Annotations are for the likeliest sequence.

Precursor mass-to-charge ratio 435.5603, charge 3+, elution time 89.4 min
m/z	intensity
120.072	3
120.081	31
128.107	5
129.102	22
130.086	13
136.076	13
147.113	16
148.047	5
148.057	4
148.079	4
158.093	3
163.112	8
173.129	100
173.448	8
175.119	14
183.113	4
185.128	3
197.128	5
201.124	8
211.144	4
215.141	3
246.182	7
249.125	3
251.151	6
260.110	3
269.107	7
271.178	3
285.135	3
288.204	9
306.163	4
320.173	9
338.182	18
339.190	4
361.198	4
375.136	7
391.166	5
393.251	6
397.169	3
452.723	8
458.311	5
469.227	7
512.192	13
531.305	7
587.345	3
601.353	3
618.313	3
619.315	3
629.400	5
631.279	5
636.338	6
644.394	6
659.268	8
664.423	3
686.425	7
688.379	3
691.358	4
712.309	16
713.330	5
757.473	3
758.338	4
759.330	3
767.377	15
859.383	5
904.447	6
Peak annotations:
imm. F	120.081
y1-H2O	129.102
y1-NH3	130.086
y1	147.113
a2	173.129
b2-H2O	183.113
y3 2+	197.128
b2	201.124
y2	246.182
internal-LH	251.151
internal-HM	269.107
internal-SLH-H2O	320.173
internal-SLH	338.182
internal-MQD	375.136
y3	393.251
internal-HMQ	397.169
y7 2+	452.723
internal-SLHM	469.227
internal-HMQD	512.192
y5-NH3	619.315
y5	636.338
y6	767.377
What it could be:
1) SLSLHMQDFVK: very strong
Modifications: none | Elemental formula: C58H93N15O17S | Backbone bonds with an ion: 7 of 10 | Protein: Prenylcysteine oxidase 1-like (PCYOX1L, Q8NBM8) | Location: 86-96 | Taxon: Homo sapiens | Specificity: one end was not made by the enzyme | Order taken from the database: S1-L2, S3-L4, Q7-D8

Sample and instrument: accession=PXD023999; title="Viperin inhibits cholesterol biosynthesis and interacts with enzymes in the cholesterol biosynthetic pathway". Sampled organism(s): Homo sapiens. Experimental condition: strain: HEK293T; material: cells; genotype: 3x-FLAG-viperin overexpression; treatment: anti-FLAG pull-down; extract: anti-FLAG immunoprecipitation. The proteins were cleaved with trypsin. Instrument and fragmentation method: Orbitrap Fusion, HCD.